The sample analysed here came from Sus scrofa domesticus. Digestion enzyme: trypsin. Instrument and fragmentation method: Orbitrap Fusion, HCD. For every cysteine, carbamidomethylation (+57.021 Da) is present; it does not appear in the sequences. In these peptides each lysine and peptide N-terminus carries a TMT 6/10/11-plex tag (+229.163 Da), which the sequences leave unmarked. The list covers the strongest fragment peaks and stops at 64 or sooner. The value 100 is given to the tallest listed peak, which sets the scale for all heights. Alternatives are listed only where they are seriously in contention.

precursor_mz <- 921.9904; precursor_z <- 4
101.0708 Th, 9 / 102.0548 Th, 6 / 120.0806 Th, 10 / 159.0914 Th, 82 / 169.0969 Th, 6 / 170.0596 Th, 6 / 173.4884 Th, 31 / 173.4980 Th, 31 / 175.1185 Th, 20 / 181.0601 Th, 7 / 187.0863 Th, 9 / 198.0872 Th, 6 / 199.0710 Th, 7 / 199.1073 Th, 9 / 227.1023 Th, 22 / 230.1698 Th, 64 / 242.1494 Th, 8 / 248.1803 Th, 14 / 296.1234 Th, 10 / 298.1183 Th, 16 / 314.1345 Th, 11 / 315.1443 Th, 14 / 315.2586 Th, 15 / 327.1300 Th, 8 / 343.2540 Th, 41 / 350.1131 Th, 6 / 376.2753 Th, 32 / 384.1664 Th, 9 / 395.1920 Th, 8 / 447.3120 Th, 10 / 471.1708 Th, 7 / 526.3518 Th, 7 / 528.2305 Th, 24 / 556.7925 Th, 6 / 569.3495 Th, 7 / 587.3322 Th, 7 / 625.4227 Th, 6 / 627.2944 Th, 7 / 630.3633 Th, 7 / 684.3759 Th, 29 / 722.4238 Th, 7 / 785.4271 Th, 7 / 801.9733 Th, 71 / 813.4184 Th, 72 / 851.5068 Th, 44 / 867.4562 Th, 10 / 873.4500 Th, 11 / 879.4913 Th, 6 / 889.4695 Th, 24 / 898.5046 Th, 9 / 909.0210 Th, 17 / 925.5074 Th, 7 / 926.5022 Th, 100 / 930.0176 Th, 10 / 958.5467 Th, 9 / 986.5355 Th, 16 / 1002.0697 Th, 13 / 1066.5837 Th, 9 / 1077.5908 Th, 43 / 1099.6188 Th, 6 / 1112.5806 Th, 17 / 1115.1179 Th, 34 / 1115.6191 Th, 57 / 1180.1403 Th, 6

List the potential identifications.
IPEDEIWQSEPESVDVPAKPITTTFLER
Confidence: near certain
Alternative assignments: -

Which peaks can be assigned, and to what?
b6: 926.5022
imm(W): 159.0914
b5: 813.4184
y12(2+): 801.9733
whole tag: 230.1698
y18(2+) iso1: 1115.6191
y13(2+): 851.5068
y9: 1077.5908
b1: 343.2540
y18(2+): 1115.1179
b4: 684.3759
internal PESVD: 528.2305
internal PE: 227.1023
y1: 175.1185
b7: 1112.5806
y14(2+): 909.0210
a1: 315.2586
internal WQ: 315.1443
y16(2+): 1002.0697
internal SEP: 314.1345
imm(F): 120.0806
internal SEP-H2O: 296.1234
y7: 867.4562
a6: 898.5046
y15(2+): 958.5467
internal PE-CO: 199.1073
y17(2+): 1066.5837
imm(Q): 101.0708
a5: 785.4271
internal PAK: 526.3518
b3: 569.3495
internal PEDE: 471.1708
internal PESVDV: 627.2944
internal VPAK: 625.4227
internal PA: 169.0969
imm(E): 102.0548

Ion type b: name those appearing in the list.
b1, b3, b4, b5, b6 and b7.

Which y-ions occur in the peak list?
y1, y7, y9, y12, y13, y14, y15, y16, y17 and y18.

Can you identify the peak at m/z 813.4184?
Assignment for m/z 813.4184: b5, i.e. the first 5 residues (IPEDE), charge 1+.